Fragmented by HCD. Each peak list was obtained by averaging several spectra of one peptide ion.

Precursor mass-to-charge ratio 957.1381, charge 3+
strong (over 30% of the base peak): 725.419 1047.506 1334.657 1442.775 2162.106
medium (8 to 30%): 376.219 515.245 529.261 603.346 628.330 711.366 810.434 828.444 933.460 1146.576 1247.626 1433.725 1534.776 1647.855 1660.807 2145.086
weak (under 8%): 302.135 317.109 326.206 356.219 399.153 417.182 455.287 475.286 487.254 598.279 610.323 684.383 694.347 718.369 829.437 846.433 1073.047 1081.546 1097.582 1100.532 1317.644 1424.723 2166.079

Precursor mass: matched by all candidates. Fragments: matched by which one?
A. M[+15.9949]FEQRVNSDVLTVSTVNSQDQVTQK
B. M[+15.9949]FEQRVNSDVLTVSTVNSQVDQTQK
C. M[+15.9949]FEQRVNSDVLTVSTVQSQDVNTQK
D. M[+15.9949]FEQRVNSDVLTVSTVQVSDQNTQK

M[+15.9949]FEQRVNSDVLTVSTVNSQDQVTQK (A). Matched b and y ions per candidate: 15 for A, 13 for B, 11 for C and 10 for D.

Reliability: 0.99
What each peak is:
376.22 → y3
475.29 → y4
603.35 → y5
718.37 → y6
846.43 → y7
933.46 → y8
1047.51 → y9
1146.58 → y10
1247.63 → y11
1334.66 → y12
1433.73 → y13
1534.78 → y14
1647.86 → y15
2162.11 → y20
1081.55 → y20²⁺
2145.09 → y20-NH3
1073.05 → y20-NH3²⁺
302.14 → SDV internal
317.11 → NSD internal